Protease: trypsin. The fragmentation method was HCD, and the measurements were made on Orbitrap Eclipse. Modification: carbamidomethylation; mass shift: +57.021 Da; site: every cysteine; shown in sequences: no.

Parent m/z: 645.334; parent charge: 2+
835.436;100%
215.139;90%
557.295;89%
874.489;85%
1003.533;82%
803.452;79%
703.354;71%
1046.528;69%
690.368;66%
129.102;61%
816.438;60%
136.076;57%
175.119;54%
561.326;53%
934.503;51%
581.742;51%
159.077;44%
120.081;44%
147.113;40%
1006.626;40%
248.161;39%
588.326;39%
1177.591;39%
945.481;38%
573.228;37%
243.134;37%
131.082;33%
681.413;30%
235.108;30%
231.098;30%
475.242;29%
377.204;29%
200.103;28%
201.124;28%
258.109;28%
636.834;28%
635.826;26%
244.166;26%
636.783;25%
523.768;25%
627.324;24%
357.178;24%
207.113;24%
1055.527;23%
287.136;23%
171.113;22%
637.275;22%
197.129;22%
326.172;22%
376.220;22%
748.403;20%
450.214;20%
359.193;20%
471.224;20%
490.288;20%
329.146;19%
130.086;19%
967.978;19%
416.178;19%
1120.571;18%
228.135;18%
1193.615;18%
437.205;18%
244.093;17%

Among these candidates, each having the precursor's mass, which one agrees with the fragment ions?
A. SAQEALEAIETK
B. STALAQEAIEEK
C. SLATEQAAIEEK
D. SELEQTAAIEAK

The answer is A. b and y ions matched to peaks: 12 for A, 1 for B, 2 for C and 1 for D.

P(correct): 99%
Matched peaks: [(129.10, "y1-H2O"), (130.09, "y1-NH3"), (131.08, "a2"), (147.11, "y1"), (159.08, "b2"), (248.16, "y2"), (287.14, "b3"), (329.15, "int. AQE"), (359.19, "y3-H2O"), (377.20, "y3"), (416.18, "b4"), (490.29, "y4"), (557.30, "y10-H2O++"), (561.33, "y5"), (690.37, "y6"), (803.45, "y7"), (874.49, "y8"), (1003.53, "y9")]